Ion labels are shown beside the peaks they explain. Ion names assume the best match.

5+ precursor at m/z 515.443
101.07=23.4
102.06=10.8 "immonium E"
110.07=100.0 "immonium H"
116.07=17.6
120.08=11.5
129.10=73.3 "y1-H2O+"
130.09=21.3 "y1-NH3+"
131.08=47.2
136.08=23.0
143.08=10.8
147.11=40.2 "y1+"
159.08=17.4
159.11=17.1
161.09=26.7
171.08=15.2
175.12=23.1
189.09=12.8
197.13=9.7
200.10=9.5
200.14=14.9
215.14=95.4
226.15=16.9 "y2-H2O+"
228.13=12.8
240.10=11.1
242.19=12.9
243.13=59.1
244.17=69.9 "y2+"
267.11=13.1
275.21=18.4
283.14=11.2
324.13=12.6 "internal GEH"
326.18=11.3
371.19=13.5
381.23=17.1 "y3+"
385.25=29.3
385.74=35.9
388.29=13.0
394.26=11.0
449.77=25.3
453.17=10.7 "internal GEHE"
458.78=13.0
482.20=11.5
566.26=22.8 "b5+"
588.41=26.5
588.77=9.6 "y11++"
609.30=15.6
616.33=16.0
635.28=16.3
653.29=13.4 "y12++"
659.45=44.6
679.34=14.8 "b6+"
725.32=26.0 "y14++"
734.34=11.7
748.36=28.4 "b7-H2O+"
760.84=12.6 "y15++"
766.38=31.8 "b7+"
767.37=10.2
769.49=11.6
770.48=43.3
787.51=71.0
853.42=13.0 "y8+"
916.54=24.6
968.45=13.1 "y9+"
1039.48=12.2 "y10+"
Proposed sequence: LGEHELSVTSASGEHADSGDNVHPK (near certain, 98%)
Mods: none
Formula: C106H165N33O42
Monoisotopic mass: 2572.1790 Da
Share of listed intensity explained: 37%
Bonds covered: 13 of 24
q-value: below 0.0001
From protein: RNA-binding protein Vip1 (NCU05488, Q7S6V1)
Taxon: Neurospora crassa
Neutral mass: 2572.179 Da
Order not fixed by the main ion series: L1-E5, V8-S10, S12-G13, S18-V22

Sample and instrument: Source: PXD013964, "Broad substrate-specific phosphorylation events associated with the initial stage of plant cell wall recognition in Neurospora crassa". organism=Neurospora crassa. The sample: strain: FGSC 2489; genotype: wild type; medium: Vogel's salts, pre-grown on 2% sucrose; treatment: cellobiose; dose: 0.5%; time: 2 minute. Cleavage enzyme: trypsin. The instrument in this experiment was Q Exactive.